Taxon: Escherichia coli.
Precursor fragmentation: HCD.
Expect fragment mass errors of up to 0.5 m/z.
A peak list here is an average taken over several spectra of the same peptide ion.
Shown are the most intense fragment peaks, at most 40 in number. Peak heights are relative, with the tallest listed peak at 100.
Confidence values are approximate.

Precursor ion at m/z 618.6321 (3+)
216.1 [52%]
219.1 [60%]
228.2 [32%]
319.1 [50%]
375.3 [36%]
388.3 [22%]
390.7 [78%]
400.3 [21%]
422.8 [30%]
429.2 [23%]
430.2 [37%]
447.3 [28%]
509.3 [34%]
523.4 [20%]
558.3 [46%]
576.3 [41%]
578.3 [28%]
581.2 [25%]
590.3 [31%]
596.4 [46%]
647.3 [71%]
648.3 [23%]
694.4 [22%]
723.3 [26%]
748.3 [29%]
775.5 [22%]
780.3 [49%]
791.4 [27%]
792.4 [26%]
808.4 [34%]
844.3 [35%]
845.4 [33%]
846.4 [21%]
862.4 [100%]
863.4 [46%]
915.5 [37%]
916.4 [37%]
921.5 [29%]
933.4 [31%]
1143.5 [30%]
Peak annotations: y2+ = 319.1 | y3+ = 447.3 | y4+ = 576.3 | y5+ = 647.3 | y6+ = 748.3 | y7+ = 862.4 | y8+ = 933.4 | b2+ = 219.1 | b5+ = 581.2 | b6+ = 694.4 | b7+ = 808.4 | b8+ = 921.5 | y3-H2O+ = 429.2 | b7-NH3+ = 791.4 | y5+ 13C = 648.3 | y7+ 13C = 863.4
Best match: AFSQFLNLANTAEQYH (prob. 99%)
Molecular formula: C84H120N22O26
Calculated mass: 1852.8744 Da
Backbone bonds with an ion: 11 of 15
Source protein: Phosphoenolpyruvate carboxylase (ppc, P00864)